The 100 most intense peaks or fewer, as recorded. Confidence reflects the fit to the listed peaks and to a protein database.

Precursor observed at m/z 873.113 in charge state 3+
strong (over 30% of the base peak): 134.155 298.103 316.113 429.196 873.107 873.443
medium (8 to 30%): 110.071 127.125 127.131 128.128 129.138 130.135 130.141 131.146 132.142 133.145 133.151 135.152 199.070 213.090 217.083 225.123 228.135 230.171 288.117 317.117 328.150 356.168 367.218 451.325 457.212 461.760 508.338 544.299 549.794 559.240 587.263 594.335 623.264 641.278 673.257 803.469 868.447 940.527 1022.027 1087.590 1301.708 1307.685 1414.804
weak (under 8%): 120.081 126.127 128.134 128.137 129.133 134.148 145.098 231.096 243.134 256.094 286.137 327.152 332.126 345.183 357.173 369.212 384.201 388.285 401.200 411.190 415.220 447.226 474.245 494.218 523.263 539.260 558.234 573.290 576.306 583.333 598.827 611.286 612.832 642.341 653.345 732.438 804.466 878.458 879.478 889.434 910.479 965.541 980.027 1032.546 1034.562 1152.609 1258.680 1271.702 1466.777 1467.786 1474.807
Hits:
1) [Acetyl]-GSELETAMETLINVFHAHSGK[TMTpro] [0.99]
Mods: acetylation on the N-terminus and a TMTpro tag on K21
Formula: C108[13C]7H182N28[15N]2O37S
Calculated mass: 2616.3178 Da
Share of listed intensity explained: 72%
Cleavages seen: 10 of 20
From protein: Protein S100-A1 (S100A1, P23297)
Protein positions: 2-22
Protein's organism: Homo sapiens
Measured neutral mass: 2616.317 Da
Residues whose order the peaks leave open: G1-E3, A7-V14, H18-S19
Peak assignments: 873.443 precursor+++ iso1, 316.113 b3, 298.103 b3-H2O, 429.196 b4, 873.107 precursor+++, 134.155 reporter ion, 544.299 y7++, 288.117 a3, 641.278 b6-H2O, 508.338 y2, 128.128 reporter ion, 803.469 y5, 317.117 b3 iso1, 110.071 imm H, 127.125 reporter ion, 1087.590 y7, 940.527 y6, 133.145 reporter ion, 217.083 internal SE, 135.152 reporter ion, 130.135 reporter ion, 199.070 internal SE-H2O, 461.760 y6-H2O++, 451.325 y1, 130.141 reporter ion, 132.142 reporter ion, 356.168 internal FHA, 129.138 reporter ion, 131.146 reporter ion, 225.123 internal EL-H2O, 127.131 reporter ion, 133.151 reporter ion, 228.135 internal IN, 1022.027 y16-NH3++, 558.234 b5, 134.148 reporter ion, 415.220 internal LETA, 231.096 internal ET, 401.200 a4, 384.201 internal VFH, 126.127 reporter ion, 732.438 y4, 804.466 y5 iso1, 642.341 y9-NH3++, 120.081 imm F, 980.027 y15++, 129.133 reporter ion, 128.134 reporter ion, 243.134 internal EL, 357.173 internal FHA iso1, 128.137 reporter ion, 332.126 internal AME, 411.190 b4-H2O

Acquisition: Taxonomy: Homo sapiens. Recorded for this sample: run type: fraction series; material: spinal cord tissue; extract: high-pH reversed-phase peptide fraction; fraction: 23. Enzyme: trypsin. The fragmentation method was HCD, and the measurements were made on Orbitrap Astral.